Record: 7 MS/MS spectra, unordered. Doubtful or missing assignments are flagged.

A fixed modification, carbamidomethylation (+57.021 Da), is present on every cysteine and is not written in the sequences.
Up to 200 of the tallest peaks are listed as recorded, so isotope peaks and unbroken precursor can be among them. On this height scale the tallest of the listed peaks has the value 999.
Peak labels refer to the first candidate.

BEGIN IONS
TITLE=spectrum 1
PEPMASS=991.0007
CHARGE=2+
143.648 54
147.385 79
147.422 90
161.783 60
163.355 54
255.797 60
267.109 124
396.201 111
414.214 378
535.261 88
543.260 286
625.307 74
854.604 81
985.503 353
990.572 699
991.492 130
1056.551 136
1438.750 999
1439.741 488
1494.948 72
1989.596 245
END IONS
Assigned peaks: internal HE (267.109) | b_3-H2O+ (396.201) | b_3+ (414.214) | b_4+ (543.260) | y_9+ (985.503) | y_10+ (1056.551) | y_13+ (1438.750) | y_13+ M+1 (1439.741)
Proposed peptide: YIHEPWVAPEAVQQSAR (0.90)
Mods: none | Monoisotopic mass: 1979.9854 Da | Share of listed intensity explained: 62% | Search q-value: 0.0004 | Protein's organism: Trichoplusia ni | Neutral mass: 1979.987 Da | Stretches of unproven order: Y1-H3, P5-V7, P9-R17

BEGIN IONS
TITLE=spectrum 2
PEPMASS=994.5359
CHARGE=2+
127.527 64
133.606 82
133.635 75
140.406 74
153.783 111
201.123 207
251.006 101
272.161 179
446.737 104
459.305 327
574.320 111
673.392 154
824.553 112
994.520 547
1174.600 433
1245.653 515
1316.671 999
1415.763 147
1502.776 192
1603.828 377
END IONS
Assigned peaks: b_2+ (201.123) | b_3+ (272.161) | y_4+ (459.305) | y_5+ (574.320) | y_6+ (673.392) | y_11+ (1174.600) | y_12+ (1245.653) | y_13+ (1316.671) | y_14+ (1415.763) | y_15+ (1502.776) | y_16+ (1603.828)
Proposed peptide: TVALTSVAAGTDIDVDGVRK (0.99)
Mods: none | Monoisotopic mass: 1987.0586 Da | Share of listed intensity explained: 74% | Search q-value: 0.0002 | Protein's organism: Trichoplusia ni | Neutral mass: 1987.057 Da | Stretches of unproven order: T1-V2, G10-D14, G17-K20

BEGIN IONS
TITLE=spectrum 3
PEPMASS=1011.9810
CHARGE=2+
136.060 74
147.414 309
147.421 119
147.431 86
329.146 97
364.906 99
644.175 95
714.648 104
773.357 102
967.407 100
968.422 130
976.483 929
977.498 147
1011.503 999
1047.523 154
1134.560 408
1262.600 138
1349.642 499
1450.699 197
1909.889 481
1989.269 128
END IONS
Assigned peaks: internal PGSS (329.146) | y_8+ (976.483) | y_9+ (1047.523) | y_10+ (1134.560) | y_11+ (1262.600) | y_12+ (1349.642) | y_13+ (1450.699) | y_18+ (1909.889)
Proposed peptide: IPGSSMTSQSAPQNSVFER (0.90)
Mods: none | Monoisotopic mass: 2021.9477 Da | Share of listed intensity explained: 54% | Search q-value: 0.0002 | Protein's organism: Trichoplusia ni | Neutral mass: 2021.947 Da | Stretches of unproven order: P2-M6, P12-R19

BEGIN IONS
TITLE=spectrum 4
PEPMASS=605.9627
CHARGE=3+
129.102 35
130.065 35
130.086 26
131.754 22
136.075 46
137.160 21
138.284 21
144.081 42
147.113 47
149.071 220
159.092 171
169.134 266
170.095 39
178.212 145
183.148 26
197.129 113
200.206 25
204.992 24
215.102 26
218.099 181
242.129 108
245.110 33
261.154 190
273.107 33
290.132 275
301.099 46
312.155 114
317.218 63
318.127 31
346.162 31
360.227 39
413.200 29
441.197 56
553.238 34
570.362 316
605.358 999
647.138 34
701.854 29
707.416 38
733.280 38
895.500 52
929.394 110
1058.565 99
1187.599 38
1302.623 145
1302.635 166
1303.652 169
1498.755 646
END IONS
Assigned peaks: y_1-H2O+ (129.102) | y_1-NH3+ (130.086) | immonium Y (136.075) | y_1+ (147.113) | immonium W (159.092) | internal PV-CO (169.134) | internal PV (197.129) | internal VD (215.102) | y_2+ (261.154) | a_2+ (290.132) | internal PVD (312.155) | b_2+ (318.127) | y_3+ (360.227) | internal PVDE (441.197) | y_5+ (570.362) | y_6+ (707.416) | y_8+ (895.500) | y_9+ (1058.565) | y_10+ (1187.599) | y_11+ (1302.635) | y_13+ (1498.755)
Proposed peptide: WMPVDEYTSHPLVNK (0.99)
Mods: none | Monoisotopic mass: 1814.8662 Da | Share of listed intensity explained: 51% | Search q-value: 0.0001 | Protein's organism: Trichoplusia ni | Neutral mass: 1814.866 Da | Stretches of unproven order: W1-M2, P3-V4, T8-S9, P11-L12

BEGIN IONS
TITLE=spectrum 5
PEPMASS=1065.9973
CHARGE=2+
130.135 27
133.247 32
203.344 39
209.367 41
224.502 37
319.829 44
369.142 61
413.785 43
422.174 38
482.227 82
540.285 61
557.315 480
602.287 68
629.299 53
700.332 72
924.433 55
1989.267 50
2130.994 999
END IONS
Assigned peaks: b_3+ (369.142) | b_4+ (482.227) | y_4+ (557.315) | y_10++ (602.287) | b_5+ (629.299) | b_6+ (700.332) | p+ (2130.994)
Proposed peptide: (-17.03)-QQEIFALDDLSESDPRER (0.90)
Mods: cyclisation to pyroglutamate on the N-terminus | Monoisotopic mass: 2129.9865 Da | Share of listed intensity explained: 80% | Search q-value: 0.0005 | Protein's organism: Trichoplusia ni | Neutral mass: 2129.980 Da | Stretches of unproven order: Q1-E3, L7-D8, D9-D14, P15-R18

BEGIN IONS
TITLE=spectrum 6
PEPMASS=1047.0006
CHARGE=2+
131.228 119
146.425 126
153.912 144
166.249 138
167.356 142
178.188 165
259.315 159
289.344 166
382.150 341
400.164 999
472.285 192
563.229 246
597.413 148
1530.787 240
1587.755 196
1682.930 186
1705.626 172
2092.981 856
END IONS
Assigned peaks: b_3-H2O+ (382.150) | b_3+ (400.164) | y_4-H2O+ (472.285) | b_4+ (563.229) | y_14+ (1530.787) | p+ (2092.981)
Proposed peptide: DFHYNEQDLAAGKNEITK (0.60); alternatively anything else (0.40)
Neutral mass: 2091.987 Da

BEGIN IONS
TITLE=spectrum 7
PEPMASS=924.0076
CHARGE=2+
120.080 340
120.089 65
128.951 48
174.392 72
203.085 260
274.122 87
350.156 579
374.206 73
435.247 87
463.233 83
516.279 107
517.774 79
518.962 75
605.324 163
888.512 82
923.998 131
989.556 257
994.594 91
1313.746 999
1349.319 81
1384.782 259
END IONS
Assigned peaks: immonium F (120.080) | b_2+ (203.085) | b_3+ (350.156) | b_4+ (463.233) | y_7+ (605.324) | y_10+ (888.512) | y_11+ (989.556) | y_14+ (1313.746) | y_15+ (1384.782)
Proposed peptide: MAFIAPNITAIVGASTAAK (0.90)
Mods: none | Monoisotopic mass: 1846.0023 Da | Share of listed intensity explained: 75% | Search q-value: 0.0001 | Neutral mass: 1846.001 Da | Stretches of unproven order: M1-A2, P6-I8, A10-V12, G13-K19

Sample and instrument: Species listed for the study: Spodoptera frugiperda and Trichoplusia ni. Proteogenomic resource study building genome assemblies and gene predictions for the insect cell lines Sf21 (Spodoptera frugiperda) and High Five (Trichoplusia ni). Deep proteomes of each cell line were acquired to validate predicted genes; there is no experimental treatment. The sample was digested using trypsin. Processing: isotope clusters collapsed and converted to charge 1; other peaks left as measured.